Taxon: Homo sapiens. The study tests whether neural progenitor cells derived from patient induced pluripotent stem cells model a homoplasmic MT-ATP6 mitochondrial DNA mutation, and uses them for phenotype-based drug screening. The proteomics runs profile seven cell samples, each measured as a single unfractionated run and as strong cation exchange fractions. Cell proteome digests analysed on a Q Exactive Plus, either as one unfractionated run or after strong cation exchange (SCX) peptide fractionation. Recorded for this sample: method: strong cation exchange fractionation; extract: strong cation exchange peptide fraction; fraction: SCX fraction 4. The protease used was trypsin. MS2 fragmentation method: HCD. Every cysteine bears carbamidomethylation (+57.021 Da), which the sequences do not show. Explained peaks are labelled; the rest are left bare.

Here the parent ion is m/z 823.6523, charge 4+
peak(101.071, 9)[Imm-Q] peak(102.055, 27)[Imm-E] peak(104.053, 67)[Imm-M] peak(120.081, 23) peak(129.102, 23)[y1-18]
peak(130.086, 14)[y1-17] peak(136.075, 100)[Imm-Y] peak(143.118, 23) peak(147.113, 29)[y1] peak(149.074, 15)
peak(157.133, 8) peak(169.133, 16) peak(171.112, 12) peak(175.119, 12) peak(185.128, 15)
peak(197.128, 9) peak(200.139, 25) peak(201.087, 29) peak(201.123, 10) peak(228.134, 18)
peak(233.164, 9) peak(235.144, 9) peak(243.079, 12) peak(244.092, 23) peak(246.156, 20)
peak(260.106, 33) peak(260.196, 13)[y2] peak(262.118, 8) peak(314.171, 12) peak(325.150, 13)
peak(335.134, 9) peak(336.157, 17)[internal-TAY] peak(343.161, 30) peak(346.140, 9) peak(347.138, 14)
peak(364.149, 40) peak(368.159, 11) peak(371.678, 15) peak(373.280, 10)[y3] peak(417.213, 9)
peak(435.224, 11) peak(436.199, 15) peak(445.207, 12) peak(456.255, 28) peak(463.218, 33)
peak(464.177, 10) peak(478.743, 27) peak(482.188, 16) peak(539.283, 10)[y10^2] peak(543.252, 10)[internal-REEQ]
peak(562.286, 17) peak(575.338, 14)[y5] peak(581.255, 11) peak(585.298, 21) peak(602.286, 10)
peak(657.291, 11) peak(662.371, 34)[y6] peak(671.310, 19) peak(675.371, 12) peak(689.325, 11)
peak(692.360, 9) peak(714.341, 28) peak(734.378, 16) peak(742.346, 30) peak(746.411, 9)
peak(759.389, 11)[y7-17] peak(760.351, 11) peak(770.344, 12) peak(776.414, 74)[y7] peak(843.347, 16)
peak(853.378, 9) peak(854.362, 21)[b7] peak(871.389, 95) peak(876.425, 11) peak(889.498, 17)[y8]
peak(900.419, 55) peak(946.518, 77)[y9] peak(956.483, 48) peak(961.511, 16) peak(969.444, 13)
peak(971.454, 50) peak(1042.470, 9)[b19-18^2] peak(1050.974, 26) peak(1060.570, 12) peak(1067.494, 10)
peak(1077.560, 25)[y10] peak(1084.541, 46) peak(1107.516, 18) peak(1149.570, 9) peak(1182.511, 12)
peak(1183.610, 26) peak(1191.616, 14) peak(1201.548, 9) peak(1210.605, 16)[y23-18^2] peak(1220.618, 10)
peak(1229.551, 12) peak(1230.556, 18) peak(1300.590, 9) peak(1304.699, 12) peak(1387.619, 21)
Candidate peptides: {"[Gln->pyro-Glu]-QREEQAEPDGTEVADKTAYLMGLNSSDLLK": 0.90}
PTMs: cyclisation to pyroglutamate on the N-terminus; Formula: C139H223N37O53S; Intensity explained: 30%; Bond coverage: 10 of 29; Protein's organism: Homo sapiens; Precursor neutral mass: 3290.580 Da; Residues the ladder does not order: Q1-E7, P8-L20, S26-D27